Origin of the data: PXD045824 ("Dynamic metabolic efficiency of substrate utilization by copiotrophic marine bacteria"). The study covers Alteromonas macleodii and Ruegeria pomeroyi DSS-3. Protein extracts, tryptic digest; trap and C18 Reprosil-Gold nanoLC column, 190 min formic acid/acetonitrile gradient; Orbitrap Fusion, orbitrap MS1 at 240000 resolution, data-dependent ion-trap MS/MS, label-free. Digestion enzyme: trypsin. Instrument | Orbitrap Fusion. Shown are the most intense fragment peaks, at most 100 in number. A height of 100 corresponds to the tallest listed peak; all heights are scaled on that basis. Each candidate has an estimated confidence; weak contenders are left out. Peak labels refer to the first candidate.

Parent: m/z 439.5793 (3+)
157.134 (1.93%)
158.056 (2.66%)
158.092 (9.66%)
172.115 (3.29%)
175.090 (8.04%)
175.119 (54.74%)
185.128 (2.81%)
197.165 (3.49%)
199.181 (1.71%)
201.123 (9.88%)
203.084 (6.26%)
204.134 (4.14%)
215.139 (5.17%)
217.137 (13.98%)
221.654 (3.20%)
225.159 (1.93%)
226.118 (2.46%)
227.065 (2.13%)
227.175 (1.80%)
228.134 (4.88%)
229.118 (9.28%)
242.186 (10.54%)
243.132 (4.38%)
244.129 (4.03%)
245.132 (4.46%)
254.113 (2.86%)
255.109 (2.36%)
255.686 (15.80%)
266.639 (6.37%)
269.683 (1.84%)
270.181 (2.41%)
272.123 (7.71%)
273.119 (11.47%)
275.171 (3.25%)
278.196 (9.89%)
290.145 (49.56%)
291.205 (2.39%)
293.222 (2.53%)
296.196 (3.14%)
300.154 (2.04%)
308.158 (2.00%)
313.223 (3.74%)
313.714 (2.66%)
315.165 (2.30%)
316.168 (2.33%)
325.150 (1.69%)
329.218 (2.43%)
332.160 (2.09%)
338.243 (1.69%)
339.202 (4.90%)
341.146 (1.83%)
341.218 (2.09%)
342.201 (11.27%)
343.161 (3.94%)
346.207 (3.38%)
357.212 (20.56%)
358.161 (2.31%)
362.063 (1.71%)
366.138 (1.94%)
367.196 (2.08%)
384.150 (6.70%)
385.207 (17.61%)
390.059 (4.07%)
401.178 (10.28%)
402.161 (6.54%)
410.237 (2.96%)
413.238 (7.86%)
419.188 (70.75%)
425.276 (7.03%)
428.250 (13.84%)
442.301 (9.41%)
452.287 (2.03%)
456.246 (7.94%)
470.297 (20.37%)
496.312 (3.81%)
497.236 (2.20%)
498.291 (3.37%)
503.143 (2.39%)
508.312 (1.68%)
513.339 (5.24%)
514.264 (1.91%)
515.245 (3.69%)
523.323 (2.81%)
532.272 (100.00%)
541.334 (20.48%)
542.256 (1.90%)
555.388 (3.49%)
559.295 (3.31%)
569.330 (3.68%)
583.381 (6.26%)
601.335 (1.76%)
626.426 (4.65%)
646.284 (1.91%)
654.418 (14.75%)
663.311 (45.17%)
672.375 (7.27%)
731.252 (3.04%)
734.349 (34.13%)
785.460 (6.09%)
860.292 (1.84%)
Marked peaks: 175.12 [y1 +R] | 290.15 [y2 +D] | 419.19 [y3 +E] | 532.27 [y4 +L] | 266.64 [y4++] | 663.31 [y5 +M] | 332.16 [y5++] | 734.35 [y6 +A] | 242.19 [b2 +LK] | 357.21 [b3 +D] | 470.30 [b4 +I] | 583.38 [b5 +I] | 654.42 [b6 +A] | 785.46 [b7 +M] | 158.09 [y1-NH3] | 273.12 [y2-NH3] | 401.18 [y3-H2O] | 402.16 [y3-NH3] | 514.26 [y4-H2O] | 515.25 [y4-NH3] | 646.28 [y5-NH3] | 225.16 [b2-NH3] | 339.20 [b3-H2O] | 452.29 [b4-H2O] | 329.22 [a3] | 442.30 [a4] | 555.39 [a5] | 626.43 [a6] | 157.13 [internal-IA-CO] | 175.09 [internal-AM-CO] | 185.13 [internal-IA] | 199.18 [internal-II-CO] | 201.12 [internal-DI-CO] | 203.08 [internal-AM] | 215.14 [internal-LE-CO] | 217.14 [internal-ML-CO] | 227.18 [internal-II] | 229.12 [internal-DI] | 243.13 [internal-LE] | 244.13 [internal-KD] | 245.13 [internal-ML] | 316.17 [internal-IAM] | 342.20 [internal-DII] | 358.16 [internal-LED] | 413.24 [internal-DIIA]
Candidate: LKDIIAMLEDR (tentative); alternatively LKDIIAMIEDR (tentative)
I/L variants: identical fragment masses.